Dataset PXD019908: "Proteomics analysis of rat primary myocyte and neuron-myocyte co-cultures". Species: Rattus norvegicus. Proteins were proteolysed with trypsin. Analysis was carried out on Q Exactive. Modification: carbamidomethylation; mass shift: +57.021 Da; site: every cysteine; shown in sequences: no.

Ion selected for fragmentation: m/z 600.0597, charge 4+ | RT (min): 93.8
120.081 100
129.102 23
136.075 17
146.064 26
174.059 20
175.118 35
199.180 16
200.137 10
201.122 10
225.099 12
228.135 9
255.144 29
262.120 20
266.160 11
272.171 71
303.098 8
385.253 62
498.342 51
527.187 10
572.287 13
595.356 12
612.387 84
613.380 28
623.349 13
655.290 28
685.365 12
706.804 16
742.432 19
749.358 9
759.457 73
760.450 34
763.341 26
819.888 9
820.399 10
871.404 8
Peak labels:
- 175.118: y1
- 272.171: y2
- 385.253: y3
- 498.342: y4
- 612.387: y5
- 759.457: y6
- 174.059: b1
- 303.098: b2
- 527.187: b4
- 655.290: b5
- 706.804: b12²⁺
- 763.341: b13²⁺
- 819.888: b14²⁺
- 255.144: y2-NH3
- 595.356: y5-NH3
- 742.432: y6-NH3
- 146.064: a1
- 200.137: NI-CO internal
- 225.099: SH internal
- 228.135: NI internal
- 262.120: FN internal
- 266.160: HK internal
- 120.081: immonium F
Interpretation: (+42.01)-MESHKPSTNKDDLIFNIIPR
How sure: confident, 99%
Mass error: -2.6 ppm
Bonds covered: 12 of 19
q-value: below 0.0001
Residues the ladder does not order: S3-H4, P6-D12